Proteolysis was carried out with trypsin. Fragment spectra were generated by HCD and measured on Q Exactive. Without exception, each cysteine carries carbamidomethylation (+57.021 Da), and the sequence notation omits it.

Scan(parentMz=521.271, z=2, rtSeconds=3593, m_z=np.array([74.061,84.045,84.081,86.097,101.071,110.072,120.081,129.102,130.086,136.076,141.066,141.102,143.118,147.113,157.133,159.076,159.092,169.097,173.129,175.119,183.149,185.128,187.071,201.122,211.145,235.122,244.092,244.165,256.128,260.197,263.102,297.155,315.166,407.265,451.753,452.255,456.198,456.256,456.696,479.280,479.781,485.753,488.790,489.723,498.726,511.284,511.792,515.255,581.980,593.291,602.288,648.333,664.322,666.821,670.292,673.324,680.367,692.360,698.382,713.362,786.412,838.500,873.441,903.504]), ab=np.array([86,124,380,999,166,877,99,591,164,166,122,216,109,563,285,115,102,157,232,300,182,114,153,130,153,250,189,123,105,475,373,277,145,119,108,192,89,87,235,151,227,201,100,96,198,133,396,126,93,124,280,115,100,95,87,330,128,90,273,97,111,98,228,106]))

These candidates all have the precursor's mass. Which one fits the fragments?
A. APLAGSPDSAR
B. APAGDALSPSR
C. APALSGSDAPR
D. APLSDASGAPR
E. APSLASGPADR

Answer: E (APSLASGPADR). Matched b and y ions per candidate: 4 for A, 5 for B, 5 for C, 5 for D and 9 for E.

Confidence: 0.99
Annotated peaks:
175.119 y_1 +R
515.255 y_5
602.288 y_6 +S
673.324 y_7 +A
786.412 y_8 +L
873.441 y_9 +S
485.753 y_10++ +P
169.097 b_2 +AP
256.128 b_3 +S
141.102 a_2
86.097 imm. L/I